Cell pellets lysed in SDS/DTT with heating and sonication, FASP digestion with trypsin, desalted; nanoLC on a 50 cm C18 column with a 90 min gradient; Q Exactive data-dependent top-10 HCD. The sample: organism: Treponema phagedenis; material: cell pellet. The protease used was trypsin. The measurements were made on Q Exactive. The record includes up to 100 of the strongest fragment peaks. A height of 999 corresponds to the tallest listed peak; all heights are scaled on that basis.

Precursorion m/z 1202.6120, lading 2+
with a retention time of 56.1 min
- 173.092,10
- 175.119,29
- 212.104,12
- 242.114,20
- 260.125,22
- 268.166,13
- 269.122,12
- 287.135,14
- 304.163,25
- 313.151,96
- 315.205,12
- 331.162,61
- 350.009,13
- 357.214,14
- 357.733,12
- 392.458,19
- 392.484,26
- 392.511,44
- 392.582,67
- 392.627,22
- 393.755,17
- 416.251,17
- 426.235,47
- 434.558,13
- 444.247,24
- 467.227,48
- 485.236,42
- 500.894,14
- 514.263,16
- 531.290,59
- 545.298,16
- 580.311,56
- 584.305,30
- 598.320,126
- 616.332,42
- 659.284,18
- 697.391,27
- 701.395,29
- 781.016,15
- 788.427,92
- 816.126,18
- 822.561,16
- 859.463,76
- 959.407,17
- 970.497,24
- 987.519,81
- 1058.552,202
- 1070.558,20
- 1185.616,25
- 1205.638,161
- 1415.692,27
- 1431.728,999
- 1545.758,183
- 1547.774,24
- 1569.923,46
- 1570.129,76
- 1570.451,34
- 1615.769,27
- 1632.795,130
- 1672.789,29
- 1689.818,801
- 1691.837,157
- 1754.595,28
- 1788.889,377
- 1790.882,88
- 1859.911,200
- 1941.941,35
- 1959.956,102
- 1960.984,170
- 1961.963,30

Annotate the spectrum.
175.119 = y1 +R; 987.519 = y9; 1058.552 = y10 +A; 1205.638 = y11 +F; 1431.728 = y13 +PE; 1545.758 = y14 +N; 1632.795 = y15 +S; 1689.818 = y16 +G; 1859.911 = y18 +AV; 1960.984 = y19 +T; 260.125 = b3 +TGT; 331.162 = b4 +A; 444.247 = b5 +L; 545.298 = b6 +T; 616.332 = b7 +A; 859.463 = b10 +VGS; 1070.558 = b12 +NP; 1788.889 = b19; 970.497 = y9-17; 1615.769 = y15-17; 1672.789 = y16-17; 242.114 = b3-18; 313.151 = b4-18; 426.235 = b5-18; 598.320 = b7-18; 697.391 = b8-18; 416.251 = a5; 173.092 = internal TA; 212.104 = internal NP; 357.214 = internal ALTA

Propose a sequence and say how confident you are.
#1 TGTALTAVGSNPEFARASGVNIDR (0.99)

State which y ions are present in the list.
y1, y9, y10, y11, y13, y14, y15, y16, y18 and y19.

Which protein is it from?
Simple sugar transport system permease (HMPREF9195_00034, A0AA87NT54, Treponema medium), residues 213 to 236.

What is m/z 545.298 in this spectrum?
Peak m/z 545.298 -> b6: the first 6 residues (TGTALT), charge 1+.